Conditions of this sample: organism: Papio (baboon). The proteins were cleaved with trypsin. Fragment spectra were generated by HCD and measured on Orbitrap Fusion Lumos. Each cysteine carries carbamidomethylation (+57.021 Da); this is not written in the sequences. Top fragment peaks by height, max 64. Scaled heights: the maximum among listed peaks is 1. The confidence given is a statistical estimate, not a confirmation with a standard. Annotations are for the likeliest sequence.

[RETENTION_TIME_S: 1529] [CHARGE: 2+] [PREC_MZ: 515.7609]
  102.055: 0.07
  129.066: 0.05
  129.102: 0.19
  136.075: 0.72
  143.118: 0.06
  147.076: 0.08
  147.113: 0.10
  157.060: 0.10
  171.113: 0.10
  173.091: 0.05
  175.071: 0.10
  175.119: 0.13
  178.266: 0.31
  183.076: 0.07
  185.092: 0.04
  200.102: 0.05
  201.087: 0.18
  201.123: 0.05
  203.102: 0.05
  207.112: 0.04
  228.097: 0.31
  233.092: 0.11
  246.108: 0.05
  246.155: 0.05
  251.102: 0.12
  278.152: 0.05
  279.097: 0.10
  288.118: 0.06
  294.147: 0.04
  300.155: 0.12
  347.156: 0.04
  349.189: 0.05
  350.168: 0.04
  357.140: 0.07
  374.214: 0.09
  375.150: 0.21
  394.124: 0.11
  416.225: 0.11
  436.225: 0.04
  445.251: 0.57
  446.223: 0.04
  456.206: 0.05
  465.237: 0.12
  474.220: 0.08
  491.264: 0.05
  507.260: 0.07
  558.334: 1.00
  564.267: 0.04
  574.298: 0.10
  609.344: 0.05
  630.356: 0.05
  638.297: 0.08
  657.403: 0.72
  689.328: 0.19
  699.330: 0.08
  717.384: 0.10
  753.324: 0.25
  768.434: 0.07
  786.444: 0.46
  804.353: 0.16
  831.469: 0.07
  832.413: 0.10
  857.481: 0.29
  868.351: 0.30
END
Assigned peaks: 171.113 = a2, 175.119 = y1, 416.225 = y4, 465.237 = y9 2+, 630.356 = y6, 717.384 = y7, 832.413 = y8
What it could be: {"TPDSTLPGSR": "90%"}
Mods: none; Formula: C42H71N13O17; Mass error: -1.8 ppm; Intensity explained: 8%; Cleavages seen: 6 of 9; Protein match: Prostaglandin F2 receptor negative regulator (PTGFRN, A0A096MMI8); Protein positions: 320-329; Order taken from the database: T5-L6, P7-S9
Likely co-fragmented peptide: SSAEVIAQAR [z=2] - 175.071 = b2, 246.108 = b3, 246.155 = y2, 374.214 = y3, 375.150 = b4, 445.251 = y4, 474.220 = b5, 558.334 = y5, 657.403 = y6, 786.444 = y7, 857.481 = y8